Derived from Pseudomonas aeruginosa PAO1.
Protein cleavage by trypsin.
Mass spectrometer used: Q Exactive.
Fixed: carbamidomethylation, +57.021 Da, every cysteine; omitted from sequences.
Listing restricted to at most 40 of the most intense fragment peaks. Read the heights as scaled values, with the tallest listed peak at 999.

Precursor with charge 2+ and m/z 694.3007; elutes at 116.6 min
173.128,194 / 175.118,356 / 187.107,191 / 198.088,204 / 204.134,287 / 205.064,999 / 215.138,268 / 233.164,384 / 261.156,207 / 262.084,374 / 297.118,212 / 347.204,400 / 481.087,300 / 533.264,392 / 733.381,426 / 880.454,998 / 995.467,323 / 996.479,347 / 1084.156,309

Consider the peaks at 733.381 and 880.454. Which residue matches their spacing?
Difference 147.073, in line with phenylalanine (F) (residue mass 147.068).

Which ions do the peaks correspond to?
y1 at 175.118, y3 at 347.204, y5 at 533.264, y7 at 733.381, y8 at 880.454, y9 at 995.467, b2 at 205.064, b3 at 262.084, b3-CH4SO at 198.088, y9+i at 996.479

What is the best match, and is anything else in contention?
{"M[Oxidation]GGMDFSIADATR": "99%"}

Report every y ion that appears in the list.
y1, y3, y5, y7, y8 and y9.